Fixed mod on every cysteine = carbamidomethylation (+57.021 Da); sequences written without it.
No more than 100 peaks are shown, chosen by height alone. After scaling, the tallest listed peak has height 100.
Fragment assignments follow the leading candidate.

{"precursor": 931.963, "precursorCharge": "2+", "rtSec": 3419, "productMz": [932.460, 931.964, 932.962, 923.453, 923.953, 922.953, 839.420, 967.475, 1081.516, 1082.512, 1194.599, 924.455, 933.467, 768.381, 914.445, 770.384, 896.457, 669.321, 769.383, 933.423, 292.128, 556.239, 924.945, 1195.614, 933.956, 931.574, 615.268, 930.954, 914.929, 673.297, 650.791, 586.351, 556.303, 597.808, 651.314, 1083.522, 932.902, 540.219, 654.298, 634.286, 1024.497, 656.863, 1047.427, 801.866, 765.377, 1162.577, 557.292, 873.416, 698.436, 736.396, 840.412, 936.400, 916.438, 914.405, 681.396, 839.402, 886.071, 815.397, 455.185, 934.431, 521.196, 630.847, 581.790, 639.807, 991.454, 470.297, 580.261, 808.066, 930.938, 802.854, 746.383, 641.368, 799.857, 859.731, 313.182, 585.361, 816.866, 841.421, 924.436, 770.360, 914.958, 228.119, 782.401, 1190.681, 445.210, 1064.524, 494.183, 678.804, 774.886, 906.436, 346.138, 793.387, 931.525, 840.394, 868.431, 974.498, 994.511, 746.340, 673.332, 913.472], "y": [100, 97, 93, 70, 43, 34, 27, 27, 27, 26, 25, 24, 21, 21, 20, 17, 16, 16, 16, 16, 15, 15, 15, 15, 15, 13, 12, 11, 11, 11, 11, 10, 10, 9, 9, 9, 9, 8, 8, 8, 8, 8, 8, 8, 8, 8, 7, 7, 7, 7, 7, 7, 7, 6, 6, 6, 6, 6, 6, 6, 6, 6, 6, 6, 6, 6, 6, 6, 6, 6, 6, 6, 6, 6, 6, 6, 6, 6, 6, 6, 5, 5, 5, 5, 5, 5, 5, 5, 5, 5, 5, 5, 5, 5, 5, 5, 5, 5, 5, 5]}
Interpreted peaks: 292.128 b2 | 455.185 b3 | 556.239 b4 | 556.303 y4 | 597.808 y10 2+ | 651.314 b5-H2O | 654.298 y5-NH3 | 669.321 b5 | 765.377 b6-NH3 | 768.381 y6 | 769.383 y6 M+1 | 782.401 b6 | 839.420 y7 | 896.457 b7 | 922.953 parent-H2O 2+ | 923.453 parent-NH3 2+ | 923.953 parent-NH3 2+ M+1 | 924.455 parent-NH3 2+ M+2 | 931.964 parent 2+ | 932.460 parent 2+ M+1 | 932.962 parent 2+ M+2 | 933.467 parent 2+ M+3 | 967.475 y8 | 1024.497 b8 | 1081.516 y9 | 1082.512 y9 M+1 | 1083.522 y9 M+2 | 1194.599 y10
Candidates: {"QYYTLLNQAPDMLHR": "99%"}
Mods: none; Elemental formula: C83H127N23O24S; Theoretical neutral mass: 1861.9145 Da; Explained intensity: 60%; Backbone bonds with an ion: 9 of 14; Order not fixed by the main ion series: Q1-Y2, P10-D11, M12-R15

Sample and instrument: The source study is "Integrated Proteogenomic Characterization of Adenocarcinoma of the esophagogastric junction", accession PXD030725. The specimen is from Homo sapiens. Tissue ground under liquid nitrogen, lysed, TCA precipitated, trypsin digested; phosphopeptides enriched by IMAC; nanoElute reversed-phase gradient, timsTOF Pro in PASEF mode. The proteins had been digested by trypsin.